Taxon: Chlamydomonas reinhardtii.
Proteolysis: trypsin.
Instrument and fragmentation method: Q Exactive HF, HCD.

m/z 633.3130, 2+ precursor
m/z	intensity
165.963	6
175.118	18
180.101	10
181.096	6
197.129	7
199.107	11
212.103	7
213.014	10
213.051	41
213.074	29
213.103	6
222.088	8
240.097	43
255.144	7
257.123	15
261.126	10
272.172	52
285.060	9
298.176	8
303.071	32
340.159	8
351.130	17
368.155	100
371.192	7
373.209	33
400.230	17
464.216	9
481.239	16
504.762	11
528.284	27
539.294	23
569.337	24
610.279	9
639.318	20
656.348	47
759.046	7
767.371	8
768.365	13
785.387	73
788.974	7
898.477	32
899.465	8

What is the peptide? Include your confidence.
(-17.03)-QQQLEQQQPR
Conf.: 99%
Alternative assignments: none

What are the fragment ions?
- y1 +R, 175.118
- y2 +P, 272.172
- y3 +Q, 400.230
- y4 +Q, 528.284
- y5 +Q, 656.348
- y6 +E, 785.387
- y7 +L, 898.477
- b2 +(-17.03)-QQ, 240.097
- b3 +Q, 368.155
- b4 +L, 481.239
- b5 +E, 610.279
- y2-NH3, 255.144
- y5-NH3, 639.318
- y6-H2O, 767.371
- y6-NH3, 768.365
- y8-H2O^2, 504.762
- b2-H2O, 222.088
- b3-NH3, 351.130
- b4-NH3, 464.216
- a2, 212.103
- a3, 340.159
- int. QQ, 257.123
- int. QLE, 371.192

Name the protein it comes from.
HMA domain-containing protein (CHLRE_10g424775v5, A0A2K3D9E7), residues 1054 to 1063 (shared; other genes: 1).